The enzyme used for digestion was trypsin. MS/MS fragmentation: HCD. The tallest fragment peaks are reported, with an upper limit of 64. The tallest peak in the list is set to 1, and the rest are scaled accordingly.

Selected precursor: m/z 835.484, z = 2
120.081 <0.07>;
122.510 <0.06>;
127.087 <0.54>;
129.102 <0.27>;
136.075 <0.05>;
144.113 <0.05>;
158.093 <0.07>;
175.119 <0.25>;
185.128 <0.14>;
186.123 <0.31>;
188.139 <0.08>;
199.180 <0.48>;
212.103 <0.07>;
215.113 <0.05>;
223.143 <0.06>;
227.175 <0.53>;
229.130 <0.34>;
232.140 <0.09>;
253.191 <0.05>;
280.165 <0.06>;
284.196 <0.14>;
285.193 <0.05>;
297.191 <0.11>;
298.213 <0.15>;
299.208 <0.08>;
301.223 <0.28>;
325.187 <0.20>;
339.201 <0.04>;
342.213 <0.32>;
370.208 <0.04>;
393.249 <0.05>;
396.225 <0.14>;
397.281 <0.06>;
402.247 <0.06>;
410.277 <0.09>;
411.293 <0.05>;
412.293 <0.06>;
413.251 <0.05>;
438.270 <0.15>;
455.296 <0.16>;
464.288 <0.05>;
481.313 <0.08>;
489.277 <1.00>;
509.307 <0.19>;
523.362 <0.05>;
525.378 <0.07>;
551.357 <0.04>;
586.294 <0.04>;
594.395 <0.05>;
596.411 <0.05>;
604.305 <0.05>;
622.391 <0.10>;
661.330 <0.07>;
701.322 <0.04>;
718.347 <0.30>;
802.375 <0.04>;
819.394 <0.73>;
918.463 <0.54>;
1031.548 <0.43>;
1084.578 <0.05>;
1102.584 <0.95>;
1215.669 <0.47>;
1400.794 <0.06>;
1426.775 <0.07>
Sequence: LLGK(+43.01)IALVTGGDSGIGR
ID confidence: 45%
Alternative assignments: LIGK(+43.01)IALVTGGDSGIGR [45%]
The sequence fits with Ile and with Leu.
Observed mass: 1668.953 Da
Fragment ions, assuming the first: {"y1 +R": 175.119, "y2 +G": 232.140, "y4 +GI": 402.247, "y5 +S": 489.277, "y6 +D": 604.305, "y7 +G": 661.330, "y8 +G": 718.347, "y9 +T": 819.394, "y10 +V": 918.463, "y11 +L": 1031.548, "y12 +A": 1102.584, "y13 +I": 1215.669, "b2 +LL": 227.175, "b3 +G": 284.196, "b4 +K(+43.01)": 455.296, "y1-NH3": 158.093, "y2-NH3": 215.113, "y6-H2O": 586.294, "y8-NH3": 701.322, "y9-NH3": 802.375, "y12-H2O": 1084.578, "y15-NH3": 1426.775, "b4-NH3": 438.270, "b5-NH3": 551.357, "b6-NH3": 622.391, "a2": 199.180, "internal IA": 185.128, "internal GK(+43.01)": 229.130, "internal K(+43.01)I": 285.193, "internal IAL": 298.213, "internal LGK(+43.01)": 342.213, "internal IALV": 397.281, "internal GK(+43.01)IA": 413.251}